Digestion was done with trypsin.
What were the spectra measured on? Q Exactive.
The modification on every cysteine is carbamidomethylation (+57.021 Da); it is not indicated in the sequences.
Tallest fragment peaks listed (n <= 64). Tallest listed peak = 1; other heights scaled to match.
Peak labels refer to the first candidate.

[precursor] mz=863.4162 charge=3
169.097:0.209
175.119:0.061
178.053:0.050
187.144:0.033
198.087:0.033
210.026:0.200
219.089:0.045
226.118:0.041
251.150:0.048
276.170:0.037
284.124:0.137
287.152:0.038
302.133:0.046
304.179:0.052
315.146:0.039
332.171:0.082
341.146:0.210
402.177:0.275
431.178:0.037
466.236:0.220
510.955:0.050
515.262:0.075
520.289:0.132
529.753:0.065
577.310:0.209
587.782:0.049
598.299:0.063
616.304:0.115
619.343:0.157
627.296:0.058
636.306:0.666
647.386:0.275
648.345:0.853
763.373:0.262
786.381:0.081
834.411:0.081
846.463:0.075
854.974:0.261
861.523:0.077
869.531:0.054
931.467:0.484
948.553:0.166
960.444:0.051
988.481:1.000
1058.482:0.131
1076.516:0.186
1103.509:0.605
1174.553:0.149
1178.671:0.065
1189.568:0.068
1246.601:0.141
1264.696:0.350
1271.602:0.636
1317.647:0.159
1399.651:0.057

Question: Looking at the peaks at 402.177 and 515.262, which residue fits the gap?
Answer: The residue matching the gap of 113.085 is leucine or isoleucine (L/I), residue mass 113.084.

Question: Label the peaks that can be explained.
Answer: 169.097 internal-AP, 175.119 y1, 226.118 internal-GAP, 251.150 internal-HL, 276.170 y2, 284.124 internal-PAN[Deamidated], 341.146 internal-PAN[Deamidated]G, 402.177 b3, 466.236 y9 2+, 515.262 b4, 520.289 y4, 529.753 b10-H2O 2+, 577.310 y5, 587.782 y12 2+, 598.299 b5-H2O, 616.304 b5, 627.296 y13-H2O 2+, 636.306 y13 2+, 648.345 y6, 763.373 y7, 786.381 b7-H2O, 834.411 y8, 931.467 y9, 988.481 y10, 1058.482 b10-H2O, 1076.516 b10, 1103.509 y11, 1174.553 y12, 1189.568 b11, 1246.601 b12, 1271.602 y13, 1317.647 b13, 1399.651 y15

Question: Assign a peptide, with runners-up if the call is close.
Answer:
- TYHLTTSNTGLGAPAN[Deamidated]GPADAGPFTR, 0.99